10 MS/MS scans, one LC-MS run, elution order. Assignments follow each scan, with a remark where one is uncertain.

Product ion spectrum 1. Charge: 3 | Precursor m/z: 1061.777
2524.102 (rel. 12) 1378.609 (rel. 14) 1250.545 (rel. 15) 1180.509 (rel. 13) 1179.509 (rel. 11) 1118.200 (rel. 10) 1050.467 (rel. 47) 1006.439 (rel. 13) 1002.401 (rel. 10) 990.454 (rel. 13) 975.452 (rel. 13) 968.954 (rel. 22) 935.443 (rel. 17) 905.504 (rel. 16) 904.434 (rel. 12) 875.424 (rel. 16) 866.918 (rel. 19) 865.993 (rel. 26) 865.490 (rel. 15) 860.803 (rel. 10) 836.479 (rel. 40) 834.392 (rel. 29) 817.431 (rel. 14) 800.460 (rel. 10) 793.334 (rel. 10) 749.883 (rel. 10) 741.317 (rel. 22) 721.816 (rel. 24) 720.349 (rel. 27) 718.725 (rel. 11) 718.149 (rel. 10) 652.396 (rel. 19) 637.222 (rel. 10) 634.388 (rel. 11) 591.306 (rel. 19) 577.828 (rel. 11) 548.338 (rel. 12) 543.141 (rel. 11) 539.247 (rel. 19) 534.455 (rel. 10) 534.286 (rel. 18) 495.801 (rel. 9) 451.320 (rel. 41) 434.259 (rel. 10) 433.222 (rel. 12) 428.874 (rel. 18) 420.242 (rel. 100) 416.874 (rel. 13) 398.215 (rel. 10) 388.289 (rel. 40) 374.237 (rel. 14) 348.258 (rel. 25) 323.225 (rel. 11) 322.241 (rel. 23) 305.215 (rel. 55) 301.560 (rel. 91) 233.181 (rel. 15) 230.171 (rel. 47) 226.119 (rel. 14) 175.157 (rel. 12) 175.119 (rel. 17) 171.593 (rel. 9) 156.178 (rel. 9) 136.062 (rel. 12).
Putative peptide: no confident match

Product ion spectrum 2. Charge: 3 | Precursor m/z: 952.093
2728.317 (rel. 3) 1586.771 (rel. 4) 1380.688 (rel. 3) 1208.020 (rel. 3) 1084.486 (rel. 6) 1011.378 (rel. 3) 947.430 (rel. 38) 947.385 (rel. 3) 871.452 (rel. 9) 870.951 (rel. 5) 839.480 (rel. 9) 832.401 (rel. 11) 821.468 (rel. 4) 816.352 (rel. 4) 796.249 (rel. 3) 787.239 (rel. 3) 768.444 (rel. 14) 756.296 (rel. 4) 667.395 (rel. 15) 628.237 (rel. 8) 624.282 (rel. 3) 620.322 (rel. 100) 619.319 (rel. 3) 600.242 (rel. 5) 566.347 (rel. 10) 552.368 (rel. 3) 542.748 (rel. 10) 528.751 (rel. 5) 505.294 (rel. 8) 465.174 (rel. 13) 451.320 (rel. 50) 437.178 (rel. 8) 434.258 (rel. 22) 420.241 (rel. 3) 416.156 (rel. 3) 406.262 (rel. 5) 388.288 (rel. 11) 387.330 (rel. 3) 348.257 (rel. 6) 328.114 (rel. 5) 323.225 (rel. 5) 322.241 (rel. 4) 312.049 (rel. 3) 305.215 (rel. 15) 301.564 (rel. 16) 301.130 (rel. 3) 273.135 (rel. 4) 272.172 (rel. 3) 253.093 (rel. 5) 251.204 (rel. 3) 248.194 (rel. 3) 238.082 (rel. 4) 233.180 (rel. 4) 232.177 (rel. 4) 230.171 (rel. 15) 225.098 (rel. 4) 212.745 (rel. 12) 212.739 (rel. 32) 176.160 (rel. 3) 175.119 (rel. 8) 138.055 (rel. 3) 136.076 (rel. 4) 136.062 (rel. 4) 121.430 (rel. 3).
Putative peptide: [TMTpro]-EADPDDHYQ[Deamidated]S[Phospho]GEGTQATTDK[TMTpro] 0.35; else [TMTpro]-EADPDDHYQSGEGT[Phospho]QATTDK[TMTpro] at M+1 0.30; else [TMTpro]-EADPDDHYQS[Phospho]GEGTQATTDK[TMTpro] at M+1 0.20; else anything else 0.15
Organism: Mus musculus
Fragment annotation under the best match:
Y immonium 136.076
internal DH-CO 225.098
internal DH 253.093
internal HY-CO 273.135
internal HY 301.130
whole tag 305.215
internal DPD 328.114
a1 406.262
internal DHY 416.156
y5++ 420.241
b1 434.258
y1 451.320
internal PDDH 465.174
b2 505.294
b7++ 542.748
y2 566.347
y9-NH3++ 619.319
b3 620.322
b8++ 624.282
internal PDDHY 628.237
y3 667.395
y4 768.444
y5-H2O 821.468
b5 832.401
y5 839.480
b6 947.430
b7 1084.486
y11-H3PO4 1380.688

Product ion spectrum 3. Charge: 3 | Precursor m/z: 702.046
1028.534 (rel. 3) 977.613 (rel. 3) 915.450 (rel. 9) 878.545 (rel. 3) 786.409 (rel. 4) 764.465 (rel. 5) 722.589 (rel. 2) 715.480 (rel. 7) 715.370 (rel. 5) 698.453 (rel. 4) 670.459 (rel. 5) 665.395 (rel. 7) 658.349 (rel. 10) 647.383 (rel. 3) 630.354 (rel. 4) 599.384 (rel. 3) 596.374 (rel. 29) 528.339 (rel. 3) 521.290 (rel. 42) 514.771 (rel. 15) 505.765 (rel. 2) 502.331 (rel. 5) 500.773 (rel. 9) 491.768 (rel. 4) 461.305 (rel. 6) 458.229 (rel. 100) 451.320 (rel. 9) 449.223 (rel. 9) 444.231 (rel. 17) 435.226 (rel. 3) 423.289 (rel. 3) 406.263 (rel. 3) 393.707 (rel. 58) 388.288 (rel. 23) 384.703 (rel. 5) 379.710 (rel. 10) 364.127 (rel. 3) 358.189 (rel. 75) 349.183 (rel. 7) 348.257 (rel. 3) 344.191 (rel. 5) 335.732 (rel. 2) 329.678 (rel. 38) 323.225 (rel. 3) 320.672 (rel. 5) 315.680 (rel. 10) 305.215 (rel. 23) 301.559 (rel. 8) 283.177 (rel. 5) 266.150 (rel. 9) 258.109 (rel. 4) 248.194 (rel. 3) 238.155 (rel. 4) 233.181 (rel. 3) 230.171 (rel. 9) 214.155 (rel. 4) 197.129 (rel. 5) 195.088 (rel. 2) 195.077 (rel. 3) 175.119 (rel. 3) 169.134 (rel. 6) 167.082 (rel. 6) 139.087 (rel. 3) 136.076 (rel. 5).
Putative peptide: [TMTpro]-TDHGAEIVYK[TMTpro]S[Phospho]PV 0.75; else anything else 0.25
Fragment annotation:
Y immonium 136.076
internal HG 195.088
y2-H2O 197.129
internal GAE 258.109
whole tag 305.215
b3-H2O++ 320.672
b3++ 329.678
b4-H2O++ 349.183
b4++ 358.189
y3-H2O 364.127
b5-H2O++ 384.703
b5++ 393.707
b1 406.263
b6-H2O++ 449.223
b6++ 458.229
b7-H2O++ 505.765
b7++ 514.771
b2 521.290
internal YK[TMTpro] 596.374
a3 630.354
b3 658.349
b4 715.370
b5 786.409
b6 915.450
b7 1028.534

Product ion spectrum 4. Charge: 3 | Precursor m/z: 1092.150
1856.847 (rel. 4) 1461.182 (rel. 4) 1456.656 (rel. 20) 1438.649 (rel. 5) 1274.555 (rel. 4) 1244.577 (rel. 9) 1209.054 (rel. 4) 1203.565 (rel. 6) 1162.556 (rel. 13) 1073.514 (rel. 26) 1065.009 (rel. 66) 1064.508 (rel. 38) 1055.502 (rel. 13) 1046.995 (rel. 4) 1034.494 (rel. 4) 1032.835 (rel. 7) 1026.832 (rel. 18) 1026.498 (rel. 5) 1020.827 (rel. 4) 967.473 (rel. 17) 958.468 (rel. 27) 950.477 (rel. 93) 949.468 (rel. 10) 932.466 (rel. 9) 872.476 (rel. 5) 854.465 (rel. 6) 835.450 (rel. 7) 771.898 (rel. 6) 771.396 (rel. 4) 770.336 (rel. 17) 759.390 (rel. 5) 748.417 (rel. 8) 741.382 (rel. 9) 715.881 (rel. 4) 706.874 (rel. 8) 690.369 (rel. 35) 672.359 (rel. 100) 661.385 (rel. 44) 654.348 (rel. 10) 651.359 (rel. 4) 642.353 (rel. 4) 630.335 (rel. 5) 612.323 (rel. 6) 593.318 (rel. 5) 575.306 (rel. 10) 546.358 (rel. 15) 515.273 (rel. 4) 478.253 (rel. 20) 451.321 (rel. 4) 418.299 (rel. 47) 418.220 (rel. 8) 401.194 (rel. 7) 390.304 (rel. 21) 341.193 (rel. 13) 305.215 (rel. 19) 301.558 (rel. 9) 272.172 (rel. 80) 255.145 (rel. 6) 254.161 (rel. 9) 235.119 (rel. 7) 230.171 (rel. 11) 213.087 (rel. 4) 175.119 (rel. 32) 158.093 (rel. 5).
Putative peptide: [TMTpro]-LQDSSDPDTGS[Phospho]EEEVSSRLSPPHS[Phospho]PR at M+1 0.50; else [TMTpro]-LQDSSDPDT[Phospho]GSEEEVSSRLSPPHS[Phospho]PR at M+1 0.45
Organism: Mus musculus
Fragment annotation under the best match:
y1-NH3 158.093
y1 175.119
internal DP 213.087
internal PH 235.119
y2-H2O 254.161
y2-NH3 255.145
y2 272.172
whole tag 305.215
y3-H3PO4 341.193
a1 390.304
b1 418.299
y4-H3PO4 478.253
b2 546.358
y5-H3PO4 575.306
y12-H3PO4++ 651.359
b3 661.385
y6-H3PO4 672.359
y13-H3PO4++ 715.881
b4 748.417
y7-H3PO4 759.390
y6 770.336
b5 835.450
y8-H3PO4 872.476
b6-H2O 932.466
b6 950.477
b8 1162.556
b20-H3PO4++ 1203.565

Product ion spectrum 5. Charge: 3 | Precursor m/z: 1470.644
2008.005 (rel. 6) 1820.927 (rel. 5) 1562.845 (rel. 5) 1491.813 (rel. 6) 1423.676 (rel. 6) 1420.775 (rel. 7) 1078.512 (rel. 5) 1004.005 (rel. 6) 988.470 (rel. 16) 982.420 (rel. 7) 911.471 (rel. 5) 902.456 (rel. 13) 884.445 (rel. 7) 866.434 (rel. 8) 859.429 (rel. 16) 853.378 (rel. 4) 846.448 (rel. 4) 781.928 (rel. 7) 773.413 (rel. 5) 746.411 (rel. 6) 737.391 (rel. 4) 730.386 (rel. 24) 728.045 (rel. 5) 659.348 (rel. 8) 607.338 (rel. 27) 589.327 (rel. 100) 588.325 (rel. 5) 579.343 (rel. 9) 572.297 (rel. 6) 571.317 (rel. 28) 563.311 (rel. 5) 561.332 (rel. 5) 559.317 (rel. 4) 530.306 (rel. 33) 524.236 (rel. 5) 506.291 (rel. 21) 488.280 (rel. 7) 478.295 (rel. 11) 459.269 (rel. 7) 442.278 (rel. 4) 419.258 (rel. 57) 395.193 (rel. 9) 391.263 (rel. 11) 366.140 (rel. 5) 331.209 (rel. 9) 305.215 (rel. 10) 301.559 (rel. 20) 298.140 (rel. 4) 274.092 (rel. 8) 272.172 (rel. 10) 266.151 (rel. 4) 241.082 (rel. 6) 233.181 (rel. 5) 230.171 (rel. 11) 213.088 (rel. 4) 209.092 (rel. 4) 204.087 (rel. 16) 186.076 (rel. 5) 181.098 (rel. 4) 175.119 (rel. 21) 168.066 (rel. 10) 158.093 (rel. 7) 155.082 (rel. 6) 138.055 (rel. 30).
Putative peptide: [TMTpro]-NSTPS[Phospho]EPDS[Phospho]GQGPPAEEEEGEEEAAK[TMTpro]EEAEAQGVR at M+1 0.60; else [TMTpro]-NST[Phospho]PSEPDS[Phospho]GQGPPAEEEEGEEEAAK[TMTpro]EEAEAQGVR at M+1 0.40
Organism: Mus musculus
Fragment annotation under the best match:
internal GP 155.082
y1-NH3 158.093
y1 175.119
internal PD 213.088
internal PPA 266.151
internal PAE 298.140
whole tag 305.215
y3 331.209
a1 391.263
internal PPAE 395.193
b1 419.258
y4 459.269
a2 478.295
b2-H2O 488.280
b2 506.291
internal PPAEE 524.236
y5 530.306
a3 579.343
b3-H2O 589.327
b3 607.338
y6 659.348
y7 730.386
y11++ 746.411
b5-H3PO4 773.413
y12++ 781.928
y13++ 846.448
b5-H2O 853.378
y8 859.429
b6-H3PO4 902.456
b6-H2O 982.420
y9 988.470
y16++ 1004.005
y10 1420.775
y11 1491.813
y12 1562.845
y14 1820.927

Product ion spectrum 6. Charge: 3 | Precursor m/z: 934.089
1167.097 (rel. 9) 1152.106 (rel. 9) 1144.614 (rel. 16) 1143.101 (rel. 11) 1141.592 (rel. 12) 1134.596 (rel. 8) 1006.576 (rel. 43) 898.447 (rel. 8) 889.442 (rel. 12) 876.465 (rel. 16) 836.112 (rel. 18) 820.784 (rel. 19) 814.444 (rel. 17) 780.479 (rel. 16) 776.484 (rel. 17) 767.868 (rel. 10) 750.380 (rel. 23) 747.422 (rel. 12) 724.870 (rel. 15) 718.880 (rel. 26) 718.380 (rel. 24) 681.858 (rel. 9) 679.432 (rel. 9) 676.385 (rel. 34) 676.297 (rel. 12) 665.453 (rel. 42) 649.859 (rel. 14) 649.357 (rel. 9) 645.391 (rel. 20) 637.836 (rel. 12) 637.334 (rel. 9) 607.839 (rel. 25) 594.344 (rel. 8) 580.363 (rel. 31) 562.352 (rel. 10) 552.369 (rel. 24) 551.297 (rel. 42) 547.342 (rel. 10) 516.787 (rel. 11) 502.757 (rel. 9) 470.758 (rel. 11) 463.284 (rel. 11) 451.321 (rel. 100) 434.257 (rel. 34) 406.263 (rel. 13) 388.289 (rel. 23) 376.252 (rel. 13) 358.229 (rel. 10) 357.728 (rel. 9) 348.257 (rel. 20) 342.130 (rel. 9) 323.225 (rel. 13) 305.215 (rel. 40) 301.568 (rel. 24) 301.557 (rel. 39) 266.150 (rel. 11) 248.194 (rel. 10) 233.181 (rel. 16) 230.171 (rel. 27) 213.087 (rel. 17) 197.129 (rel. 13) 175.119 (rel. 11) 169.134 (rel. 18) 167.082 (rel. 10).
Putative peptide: not identified

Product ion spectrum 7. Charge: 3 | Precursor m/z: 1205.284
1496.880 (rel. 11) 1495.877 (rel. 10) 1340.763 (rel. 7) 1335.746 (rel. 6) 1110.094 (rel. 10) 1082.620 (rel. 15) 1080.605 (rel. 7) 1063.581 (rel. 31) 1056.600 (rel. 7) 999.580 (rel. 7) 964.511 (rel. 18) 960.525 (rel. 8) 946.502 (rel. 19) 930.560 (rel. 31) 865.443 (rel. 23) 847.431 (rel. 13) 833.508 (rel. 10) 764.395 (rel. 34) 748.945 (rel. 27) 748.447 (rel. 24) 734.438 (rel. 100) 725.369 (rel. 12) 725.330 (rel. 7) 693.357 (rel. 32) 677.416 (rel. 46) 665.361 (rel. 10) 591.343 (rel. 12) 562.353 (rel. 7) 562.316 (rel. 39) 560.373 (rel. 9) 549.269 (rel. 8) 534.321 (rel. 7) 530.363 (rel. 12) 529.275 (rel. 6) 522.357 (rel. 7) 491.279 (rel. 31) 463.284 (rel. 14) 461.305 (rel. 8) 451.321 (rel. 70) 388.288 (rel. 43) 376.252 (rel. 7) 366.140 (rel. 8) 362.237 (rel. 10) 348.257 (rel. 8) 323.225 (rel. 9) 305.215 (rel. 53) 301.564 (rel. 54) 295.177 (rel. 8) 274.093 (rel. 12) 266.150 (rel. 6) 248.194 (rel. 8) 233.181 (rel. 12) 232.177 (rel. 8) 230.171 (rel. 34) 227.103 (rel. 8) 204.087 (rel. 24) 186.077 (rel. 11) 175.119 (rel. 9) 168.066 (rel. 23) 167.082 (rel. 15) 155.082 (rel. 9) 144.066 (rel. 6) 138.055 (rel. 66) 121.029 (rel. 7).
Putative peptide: [TMTpro]-GEAMATVVK[TMTpro]PEES[Phospho]PAEVTS[Phospho]PVGPEK[TMTpro] at M+2 0.90
Organism: Mus musculus
Fragment annotation:
internal GP 155.082
internal PE 227.103
whole tag 305.215
b1 362.237
y1 451.321
a2 463.284
b2 491.279
internal K[TMTpro]P 530.363
a3 534.321
b3 562.316
y2-H2O 562.353
a4 665.361
y3 677.416
b4 693.357
y4 734.438
b9++ 748.447
b9++ 13C 748.945
b5 764.395
y5 833.508
b6-H2O 847.431
b6 865.443
y6 930.560
b7-H2O 946.502
b13-H3PO4++ 960.525
b7 964.511
y7-H3PO4 999.580
b8 1063.581
b9 1495.877
b9 13C 1496.880

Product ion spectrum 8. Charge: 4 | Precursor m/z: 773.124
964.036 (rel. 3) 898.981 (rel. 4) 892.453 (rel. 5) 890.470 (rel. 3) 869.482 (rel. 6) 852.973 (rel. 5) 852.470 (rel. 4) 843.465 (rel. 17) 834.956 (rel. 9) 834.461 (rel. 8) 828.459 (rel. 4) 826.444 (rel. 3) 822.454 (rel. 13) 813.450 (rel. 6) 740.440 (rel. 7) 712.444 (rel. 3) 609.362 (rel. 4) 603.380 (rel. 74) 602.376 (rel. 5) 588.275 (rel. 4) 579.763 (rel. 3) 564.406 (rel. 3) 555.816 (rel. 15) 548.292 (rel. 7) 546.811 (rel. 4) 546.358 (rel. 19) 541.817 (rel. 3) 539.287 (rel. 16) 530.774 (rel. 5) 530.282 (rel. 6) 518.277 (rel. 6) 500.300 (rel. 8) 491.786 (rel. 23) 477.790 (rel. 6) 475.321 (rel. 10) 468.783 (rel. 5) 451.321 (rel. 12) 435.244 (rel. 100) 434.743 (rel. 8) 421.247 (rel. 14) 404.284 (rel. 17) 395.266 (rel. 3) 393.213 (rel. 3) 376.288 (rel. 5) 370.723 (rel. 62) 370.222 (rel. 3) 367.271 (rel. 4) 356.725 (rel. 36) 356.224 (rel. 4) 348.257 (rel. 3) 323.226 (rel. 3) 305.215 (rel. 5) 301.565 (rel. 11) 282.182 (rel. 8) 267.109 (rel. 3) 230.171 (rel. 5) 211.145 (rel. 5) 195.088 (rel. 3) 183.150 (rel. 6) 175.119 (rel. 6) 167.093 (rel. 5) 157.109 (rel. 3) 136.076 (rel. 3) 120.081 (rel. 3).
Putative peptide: [TMTpro]-VAAGHELQPLAIVDQRPSS[Phospho]RAS[Phospho]S[Phospho]R 0.25; else [TMTpro]-VAAGHELQPLAIVDQRPS[Phospho]S[Phospho]RASS[Phospho]R 0.20; else [TMTpro]-VAAGHELQPLAIVDQRPS[Phospho]SRAS[Phospho]S[Phospho]R 0.20; else [TMTpro]-VAAGHELQPLAIVDQRPS[Phospho]S[Phospho]RAS[Phospho]SR 0.20; else anything else 0.15
Organism: Mus musculus
Fragment annotation under the best match:
y1-H2O 157.109
internal GH-CO 167.093
y1 175.119
internal PL-CO 183.150
internal GH 195.088
internal PL 211.145
internal HE 267.109
internal PLA 282.182
whole tag 305.215
b5++ 370.723
a1 376.288
internal PLAI 395.266
b1 404.284
b6++ 435.244
b2 475.321
b7++ 491.786
b3 546.358
b8-H2O++ 546.811
b8++ 555.816
b4 603.380
internal PLAIVD 609.362
a5 712.444
b5 740.440
b6 869.482

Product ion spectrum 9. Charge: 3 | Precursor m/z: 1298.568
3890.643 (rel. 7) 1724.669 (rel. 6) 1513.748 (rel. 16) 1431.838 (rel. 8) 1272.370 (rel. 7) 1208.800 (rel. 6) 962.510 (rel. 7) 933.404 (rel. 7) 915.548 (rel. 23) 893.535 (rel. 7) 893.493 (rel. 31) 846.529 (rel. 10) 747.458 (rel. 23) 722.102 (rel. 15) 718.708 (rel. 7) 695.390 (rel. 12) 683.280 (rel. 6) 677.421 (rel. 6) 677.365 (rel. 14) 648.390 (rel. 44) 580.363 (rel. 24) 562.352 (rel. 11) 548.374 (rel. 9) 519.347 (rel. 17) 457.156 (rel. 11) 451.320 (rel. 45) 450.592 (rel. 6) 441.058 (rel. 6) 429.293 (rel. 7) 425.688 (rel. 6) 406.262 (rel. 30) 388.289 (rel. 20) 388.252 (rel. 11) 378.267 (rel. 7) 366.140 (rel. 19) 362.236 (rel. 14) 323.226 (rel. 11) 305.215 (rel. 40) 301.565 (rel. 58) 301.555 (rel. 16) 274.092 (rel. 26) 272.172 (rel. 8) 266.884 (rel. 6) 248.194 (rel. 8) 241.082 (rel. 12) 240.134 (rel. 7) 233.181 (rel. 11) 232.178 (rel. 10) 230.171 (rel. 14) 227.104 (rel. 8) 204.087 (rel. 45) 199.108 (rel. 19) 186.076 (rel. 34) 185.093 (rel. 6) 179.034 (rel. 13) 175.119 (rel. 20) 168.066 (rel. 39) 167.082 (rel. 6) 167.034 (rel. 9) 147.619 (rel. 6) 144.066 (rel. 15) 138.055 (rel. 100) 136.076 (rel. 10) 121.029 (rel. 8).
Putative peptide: [TMTpro]-TLEVVS[Phospho]PS[Phospho]QS[Phospho]VTGSAGHTPYYQS[Phospho]PTDEK[TMTpro] 0.40; else [TMTpro]-TLEVVS[Phospho]PS[Phospho]QSVT[Phospho]GSAGHTPYYQS[Phospho]PTDEK[TMTpro] 0.25; else [TMTpro]-TLEVVS[Phospho]PSQS[Phospho]VT[Phospho]GSAGHTPYYQS[Phospho]PTDEK[TMTpro] 0.20
Organism: Mus musculus
Fragment annotation under the best match:
Y immonium 136.076
whole tag 305.215
internal VVS[Phospho] 366.140
a1 378.267
b1 406.262
y1 451.320
b2 519.347
y2-H2O 562.352
y2 580.363
b3 648.390
y3 695.390
b4 747.458
b5 846.529
y5 893.493
b6-H3PO4 915.548
y6-H3PO4 962.510
y10-H3PO4 1513.748

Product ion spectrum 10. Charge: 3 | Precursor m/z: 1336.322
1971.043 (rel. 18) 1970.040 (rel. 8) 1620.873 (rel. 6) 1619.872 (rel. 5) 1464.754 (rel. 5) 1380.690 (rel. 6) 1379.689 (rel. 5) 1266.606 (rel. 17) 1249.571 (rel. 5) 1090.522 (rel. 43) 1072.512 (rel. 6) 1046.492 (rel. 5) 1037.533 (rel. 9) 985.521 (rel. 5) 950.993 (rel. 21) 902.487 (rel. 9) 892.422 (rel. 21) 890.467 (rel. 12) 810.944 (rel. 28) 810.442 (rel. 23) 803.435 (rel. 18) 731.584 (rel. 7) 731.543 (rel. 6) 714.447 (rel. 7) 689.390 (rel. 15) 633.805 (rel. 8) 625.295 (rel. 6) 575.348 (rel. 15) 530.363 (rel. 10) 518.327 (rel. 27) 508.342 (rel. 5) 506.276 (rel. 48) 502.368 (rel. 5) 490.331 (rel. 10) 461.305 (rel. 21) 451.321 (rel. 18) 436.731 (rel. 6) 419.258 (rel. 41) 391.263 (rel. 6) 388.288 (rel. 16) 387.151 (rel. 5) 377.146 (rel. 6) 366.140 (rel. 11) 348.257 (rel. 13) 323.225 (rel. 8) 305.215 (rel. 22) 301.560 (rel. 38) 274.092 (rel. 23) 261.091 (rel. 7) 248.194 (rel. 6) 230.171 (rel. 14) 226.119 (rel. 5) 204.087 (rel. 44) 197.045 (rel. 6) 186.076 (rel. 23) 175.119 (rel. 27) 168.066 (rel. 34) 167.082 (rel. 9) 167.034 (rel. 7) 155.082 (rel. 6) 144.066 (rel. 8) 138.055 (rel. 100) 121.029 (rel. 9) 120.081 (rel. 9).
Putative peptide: [TMTpro]-NVGNNSFNDIMEANLPS[Phospho]PSPK[TMTpro]PTPSSDMTVR at M+2 0.80; else [TMTpro]-NVGNNSFNDIMEANLPSPS[Phospho]PK[TMTpro]PTPSSDMTVR at M+2 0.20
Organism: Mus musculus
Fragment annotation under the best match:
F immonium 120.081
y1 175.119
whole tag 305.215
internal FND 377.146
internal PSSD 387.151
a1 391.263
b1 419.258
a2 490.331
y4 506.276
b2 518.327
b3 575.348
b4 689.390
internal PSPK[TMTpro] 714.447
b5 803.435
y12++ 810.442
y12++ 13C 810.944
b6 890.467
y8 892.422
y14++ 902.487
y16-H3PO4++ 985.521
b7 1037.533
y10-H2O 1072.512
y10 1090.522
b9-NH3 1249.571
b9 1266.606
b10 1379.689
b10 13C 1380.690
y12 1619.872
y12 13C 1620.873
y16-H3PO4 1970.040
y16-H3PO4 13C 1971.043

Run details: The sample was prepared from Mus musculus. Brain proteome and phosphoproteome of APP knock-in (NL-G-F) mice were profiled with TMT labelling and compared with wild type controls to understand molecular changes in amyloid pathology. Sample details: material: brain. Proteins were proteolysed with trypsin. MS2 spectra: HCD, acquired on Q Exactive HF.